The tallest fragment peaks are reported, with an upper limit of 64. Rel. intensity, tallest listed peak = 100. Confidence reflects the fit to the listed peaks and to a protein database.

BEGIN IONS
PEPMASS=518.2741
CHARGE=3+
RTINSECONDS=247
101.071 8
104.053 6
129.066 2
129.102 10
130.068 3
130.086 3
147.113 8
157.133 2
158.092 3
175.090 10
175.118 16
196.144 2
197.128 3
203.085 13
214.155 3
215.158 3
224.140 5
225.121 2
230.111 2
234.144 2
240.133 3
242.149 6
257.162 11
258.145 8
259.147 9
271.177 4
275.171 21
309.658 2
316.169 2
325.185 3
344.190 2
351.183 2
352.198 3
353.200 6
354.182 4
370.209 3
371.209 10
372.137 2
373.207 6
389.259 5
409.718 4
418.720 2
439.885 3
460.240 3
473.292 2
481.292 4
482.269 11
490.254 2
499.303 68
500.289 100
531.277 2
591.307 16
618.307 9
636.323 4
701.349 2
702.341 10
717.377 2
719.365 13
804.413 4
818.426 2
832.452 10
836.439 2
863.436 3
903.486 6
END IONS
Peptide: RPHGSTLSVSASPEK [high, 90%]
Molecular formula: C65H109N21O23 | Monoisotopic mass: 1551.8005 Da | Cleavages seen: 8 of 14 | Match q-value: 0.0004
Assignments:
129.102	y1-H2O
618.307	y6
147.113	y1
258.145	y2-H2O
373.207	y3
636.323	b6
804.413	y8
409.718	b8-H2O^2
130.068	y2-NH3^2
130.086	y1-NH3
460.240	y4
309.658	y6^2
836.439	b8
818.426	b8-H2O
717.377	y7
531.277	y5
418.720	b8^2

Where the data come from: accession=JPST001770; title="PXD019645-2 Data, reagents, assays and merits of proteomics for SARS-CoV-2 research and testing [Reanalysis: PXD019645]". For digestion, trypsin was used. Recorded on Orbitrap Fusion Lumos.